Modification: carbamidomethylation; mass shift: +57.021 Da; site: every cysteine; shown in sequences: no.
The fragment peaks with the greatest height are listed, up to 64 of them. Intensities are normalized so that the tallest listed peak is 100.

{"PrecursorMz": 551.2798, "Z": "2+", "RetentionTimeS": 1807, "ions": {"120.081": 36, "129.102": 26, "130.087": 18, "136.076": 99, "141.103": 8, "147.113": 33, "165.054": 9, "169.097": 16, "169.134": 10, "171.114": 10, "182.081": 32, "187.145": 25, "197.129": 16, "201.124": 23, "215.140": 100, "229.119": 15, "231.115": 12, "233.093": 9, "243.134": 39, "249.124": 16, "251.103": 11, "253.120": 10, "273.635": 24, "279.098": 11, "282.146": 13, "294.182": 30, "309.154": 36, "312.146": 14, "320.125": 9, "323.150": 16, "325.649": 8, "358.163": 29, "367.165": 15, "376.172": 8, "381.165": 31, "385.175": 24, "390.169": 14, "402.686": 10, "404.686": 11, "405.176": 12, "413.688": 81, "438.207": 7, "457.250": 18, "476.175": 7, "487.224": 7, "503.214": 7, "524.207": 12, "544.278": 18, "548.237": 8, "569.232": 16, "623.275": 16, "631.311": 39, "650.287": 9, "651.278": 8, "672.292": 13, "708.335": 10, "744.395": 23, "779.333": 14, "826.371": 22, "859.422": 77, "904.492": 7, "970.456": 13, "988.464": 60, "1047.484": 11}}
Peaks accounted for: y1 = 147.11; y2 = 294.18; y3 = 457.25; y4 = 544.28; y5 = 631.31; y6 = 744.40; y7 = 859.42; y8 = 988.46; b2 = 243.13; b3 = 358.16; y1-H2O = 129.10; y1-NH3 = 130.09; y8-H2O = 970.46; a2 = 215.14; internal-IS = 201.12; internal-DI = 229.12; internal-SY-H2O = 233.09; internal-SY = 251.10; imm F = 120.08; imm Y = 136.08
Likeliest peptide: IEDISSYFK, confident, 99%
Modifications: none
Elemental formula: C51H76N10O17
Precursor error: +5.5 ppm
Intensity explained: 51%
Bonds covered: 8 of 8
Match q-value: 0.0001
Measured neutral mass: 1100.545 Da
Order not shown by the fragments: none

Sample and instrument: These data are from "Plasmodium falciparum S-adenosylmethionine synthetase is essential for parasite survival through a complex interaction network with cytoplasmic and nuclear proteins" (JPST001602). Sample details: organism: Plasmodium falciparum; strain: NF54; extract: streptavidin pull-down of biotinylated proteins; method: nanoLC-MS/MS Orbitrap Exploris 480 DDA positive mode. Protease: trypsin. Fragmentation used: HCD.